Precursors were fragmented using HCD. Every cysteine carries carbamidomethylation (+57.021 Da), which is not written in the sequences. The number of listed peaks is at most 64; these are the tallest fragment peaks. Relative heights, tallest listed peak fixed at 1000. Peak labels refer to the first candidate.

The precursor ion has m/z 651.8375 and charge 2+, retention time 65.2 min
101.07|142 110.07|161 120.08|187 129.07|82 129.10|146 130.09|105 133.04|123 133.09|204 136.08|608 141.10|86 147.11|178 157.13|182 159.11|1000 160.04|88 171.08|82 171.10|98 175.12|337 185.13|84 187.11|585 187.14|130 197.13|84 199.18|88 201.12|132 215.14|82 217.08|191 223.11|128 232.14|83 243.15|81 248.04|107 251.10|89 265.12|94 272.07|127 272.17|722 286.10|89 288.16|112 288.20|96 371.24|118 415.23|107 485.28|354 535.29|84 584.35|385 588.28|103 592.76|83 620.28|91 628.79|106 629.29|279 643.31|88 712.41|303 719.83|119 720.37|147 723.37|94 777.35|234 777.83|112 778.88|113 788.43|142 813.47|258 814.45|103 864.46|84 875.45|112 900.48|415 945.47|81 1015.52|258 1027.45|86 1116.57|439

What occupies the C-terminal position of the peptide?
R, arginine.

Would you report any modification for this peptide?
Negative.

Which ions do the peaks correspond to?
a_2 (159.11) | y_2 (272.17) | b_2 (187.11) | y_10 (1116.57) | y_5 (584.35) | y_4 (485.28) | y_1 (175.12) | y_6 (712.41) | y_7 (813.47) | y_9 (1015.52) | int. TD (217.08) | Q immonium (101.07) | int. VT (201.12) | y_3 (371.24) | b_3 (288.16) | int. VP (197.13)

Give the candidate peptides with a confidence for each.
SVTDSTQVNVPR
Probability correct: 0.99

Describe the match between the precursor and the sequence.
The m/z calculates to 651.8360, so the error is +2.2 ppm.

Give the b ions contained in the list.
b2 and b3.

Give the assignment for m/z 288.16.
Ion b_3 is the peak at m/z 288.16: the first 3 residues (SVT), charge 1+.

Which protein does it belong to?
RCC1-like G exchanging factor-like protein (RCC1L, Q96I51), residues 317 to 328.